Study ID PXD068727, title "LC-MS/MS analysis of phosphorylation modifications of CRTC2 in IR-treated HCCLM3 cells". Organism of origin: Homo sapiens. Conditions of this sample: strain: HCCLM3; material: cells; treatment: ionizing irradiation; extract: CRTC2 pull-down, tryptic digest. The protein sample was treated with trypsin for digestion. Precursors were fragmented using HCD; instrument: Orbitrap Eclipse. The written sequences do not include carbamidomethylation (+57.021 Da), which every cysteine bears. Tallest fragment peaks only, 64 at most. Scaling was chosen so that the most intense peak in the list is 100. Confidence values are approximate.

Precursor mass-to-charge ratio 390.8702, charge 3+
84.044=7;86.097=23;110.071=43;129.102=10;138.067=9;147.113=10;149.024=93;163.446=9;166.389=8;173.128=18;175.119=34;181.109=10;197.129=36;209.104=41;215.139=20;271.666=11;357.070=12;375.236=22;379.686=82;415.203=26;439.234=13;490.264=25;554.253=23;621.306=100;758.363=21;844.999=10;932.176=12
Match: ELVAHMDTVR
ID confidence: 99%
Alternative assignments: none close
PTMs: none
Formula: C49H83N15O16S
Calculated monoisotopic mass: 1169.5863 Da
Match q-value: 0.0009
Protein: DENN domain-containing protein 3 (DENND3, A2RUS2)
Location: 1162-1171
Measured neutral mass: 1169.589 Da
Order not fixed by the main ion series: E1-V3, T8-V9
Assignments: 84.044 (immonium E-H2O) | 86.097 (immonium L/I) | 110.071 (immonium H) | 175.119 (y1) | 181.109 (int AH-CO) | 209.104 (int AH) | 215.139 (a2) | 375.236 (y3) | 379.686 (y6^2) | 415.203 (y7^2) | 490.264 (y4) | 621.306 (y5) | 758.363 (y6)